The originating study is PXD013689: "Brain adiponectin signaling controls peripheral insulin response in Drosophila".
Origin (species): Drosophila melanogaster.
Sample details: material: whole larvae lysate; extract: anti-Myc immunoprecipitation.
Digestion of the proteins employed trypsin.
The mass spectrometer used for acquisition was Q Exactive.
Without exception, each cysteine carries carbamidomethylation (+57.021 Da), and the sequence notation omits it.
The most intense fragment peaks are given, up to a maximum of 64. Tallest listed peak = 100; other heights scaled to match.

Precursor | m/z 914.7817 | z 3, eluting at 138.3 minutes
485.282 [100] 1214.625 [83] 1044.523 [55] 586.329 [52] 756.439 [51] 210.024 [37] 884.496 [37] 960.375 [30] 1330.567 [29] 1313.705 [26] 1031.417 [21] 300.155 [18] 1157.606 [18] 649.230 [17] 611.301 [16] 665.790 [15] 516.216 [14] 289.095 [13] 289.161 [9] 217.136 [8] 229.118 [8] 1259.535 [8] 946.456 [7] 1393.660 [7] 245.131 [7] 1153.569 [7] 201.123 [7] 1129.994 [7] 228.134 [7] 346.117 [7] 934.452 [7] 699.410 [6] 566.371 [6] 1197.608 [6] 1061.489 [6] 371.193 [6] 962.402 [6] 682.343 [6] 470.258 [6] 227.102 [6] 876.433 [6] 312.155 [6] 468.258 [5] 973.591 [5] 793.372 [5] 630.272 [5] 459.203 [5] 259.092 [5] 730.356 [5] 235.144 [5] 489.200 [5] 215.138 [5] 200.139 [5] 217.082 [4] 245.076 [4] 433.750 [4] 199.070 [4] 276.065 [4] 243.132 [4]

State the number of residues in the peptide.
The peptide is 25 residues long.

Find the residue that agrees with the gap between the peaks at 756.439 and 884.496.
The difference is 128.057, which corresponds to glutamine (Q), residue mass 128.059.

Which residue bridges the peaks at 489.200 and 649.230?
For a gap of 160.030, the match is cysteine (C) with carbamidomethylation, with residue mass 160.031.

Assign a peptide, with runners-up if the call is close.
MLEDCPDVALDAVVGLCQGLTPVNR
Reliability: 99%

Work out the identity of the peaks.
485.28 is y4 | 1214.63 is y11 | 1044.52 is y9 | 586.33 is y5 | 756.44 is y7 | 884.50 is y8 | 960.38 is b8 | 1330.57 is b12 | 1313.71 is y12 | 1031.42 is b9 | 300.16 is internal ALD | 1157.61 is y10 | 649.23 is b5 | 611.30 is internal PDVALD | 289.10 is internal CQ | 289.16 is y2 | 217.14 is a2 | 229.12 is internal LD | 1259.54 is b11 | 245.13 is b2 | 201.12 is internal LD-CO | 346.12 is internal CQG | 699.41 is y6 | 1197.61 is y11-NH3 | 371.19 is internal ALDA | 312.16 is internal PDV | 468.26 is y4-NH3 | 459.20 is internal GLCQ | 489.20 is b4 | 215.14 is internal LT | 217.08 is internal ED-CO | 245.08 is internal ED | 433.75 is y8-H2O++ | 276.07 is internal DC | 243.13 is internal LE

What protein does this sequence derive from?
Acetyl-CoA carboxylase, isoform A (Acc, A1Z784), residues 2436 to 2460.